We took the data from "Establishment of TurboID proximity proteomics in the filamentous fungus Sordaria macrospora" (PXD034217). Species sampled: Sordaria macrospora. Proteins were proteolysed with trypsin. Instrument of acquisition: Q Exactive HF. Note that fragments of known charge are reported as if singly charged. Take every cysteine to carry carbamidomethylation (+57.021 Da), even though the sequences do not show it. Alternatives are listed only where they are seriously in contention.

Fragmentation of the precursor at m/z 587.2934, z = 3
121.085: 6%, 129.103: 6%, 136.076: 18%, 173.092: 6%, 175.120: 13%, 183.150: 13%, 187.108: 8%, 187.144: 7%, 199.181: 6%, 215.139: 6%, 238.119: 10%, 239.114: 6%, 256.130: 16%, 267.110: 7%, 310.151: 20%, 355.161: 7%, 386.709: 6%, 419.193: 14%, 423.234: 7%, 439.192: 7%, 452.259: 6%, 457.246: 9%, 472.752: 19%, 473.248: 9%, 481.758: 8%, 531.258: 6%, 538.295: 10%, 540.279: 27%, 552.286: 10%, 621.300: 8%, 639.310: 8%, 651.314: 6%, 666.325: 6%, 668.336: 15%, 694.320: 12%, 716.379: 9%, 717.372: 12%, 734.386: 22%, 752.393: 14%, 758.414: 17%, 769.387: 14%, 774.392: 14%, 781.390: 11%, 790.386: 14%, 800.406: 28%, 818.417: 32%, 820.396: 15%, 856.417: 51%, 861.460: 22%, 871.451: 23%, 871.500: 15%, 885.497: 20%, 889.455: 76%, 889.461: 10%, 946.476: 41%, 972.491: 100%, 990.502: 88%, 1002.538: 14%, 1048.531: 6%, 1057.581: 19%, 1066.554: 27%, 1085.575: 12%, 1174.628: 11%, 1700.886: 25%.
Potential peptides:
1. AGFPSAYPISTQTYTR (confidence 90%)
Elemental formula: C80H118N20O25 | Precursor mass error: +0.4 ppm | Intensity explained: 18% | Bonds covered: 7 of 15 | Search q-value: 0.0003 | Protein: Adenylosuccinate lyase (SMACR_05360, A0A8S8ZNG2) | Residues: 209-224 | Protein's organism: Sordaria macrospora | Measured neutral mass: 1758.858 Da | Residues whose order the peaks leave open: A1-A6, P8-I9, T13-T15
Ion assignments: y7 = 856.417, y4 = 540.279, y9 = 1066.554, imm Y = 136.076, y5 = 668.336, y6 = 769.387, y1 = 175.120, b7 = 694.320, b6 = 531.258, y5-NH3 = 651.314, a7 = 666.325